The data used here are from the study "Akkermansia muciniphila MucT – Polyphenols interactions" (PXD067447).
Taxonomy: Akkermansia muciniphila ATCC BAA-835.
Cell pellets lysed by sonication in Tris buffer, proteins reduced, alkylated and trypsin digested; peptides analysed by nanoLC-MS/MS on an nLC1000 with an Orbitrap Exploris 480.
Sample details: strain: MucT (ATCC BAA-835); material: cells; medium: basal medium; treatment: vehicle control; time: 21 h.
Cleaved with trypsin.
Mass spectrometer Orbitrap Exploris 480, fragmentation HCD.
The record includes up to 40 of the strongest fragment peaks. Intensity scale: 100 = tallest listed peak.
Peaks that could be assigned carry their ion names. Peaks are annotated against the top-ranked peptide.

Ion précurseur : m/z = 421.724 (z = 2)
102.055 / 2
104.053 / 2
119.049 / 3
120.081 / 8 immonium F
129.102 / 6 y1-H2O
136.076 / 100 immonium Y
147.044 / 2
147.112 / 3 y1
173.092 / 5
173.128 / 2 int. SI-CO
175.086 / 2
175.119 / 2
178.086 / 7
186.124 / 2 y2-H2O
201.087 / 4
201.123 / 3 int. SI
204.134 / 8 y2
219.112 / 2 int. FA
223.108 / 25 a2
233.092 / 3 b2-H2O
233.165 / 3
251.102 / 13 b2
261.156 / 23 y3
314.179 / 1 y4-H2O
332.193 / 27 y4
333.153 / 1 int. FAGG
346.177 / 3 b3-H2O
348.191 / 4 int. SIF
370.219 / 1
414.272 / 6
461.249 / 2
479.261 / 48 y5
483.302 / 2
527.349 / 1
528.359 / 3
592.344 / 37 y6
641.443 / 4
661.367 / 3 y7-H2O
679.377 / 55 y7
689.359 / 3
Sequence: YSIFAGGK
Reliability: 0.99
Modifications: none
Molecular formula: C40H59N9O11
Matched intensity: 87%
Backbone bonds with an ion: 7 of 7
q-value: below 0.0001
Protein's organism: Akkermansia muciniphila
Measured neutral mass: 841.433 Da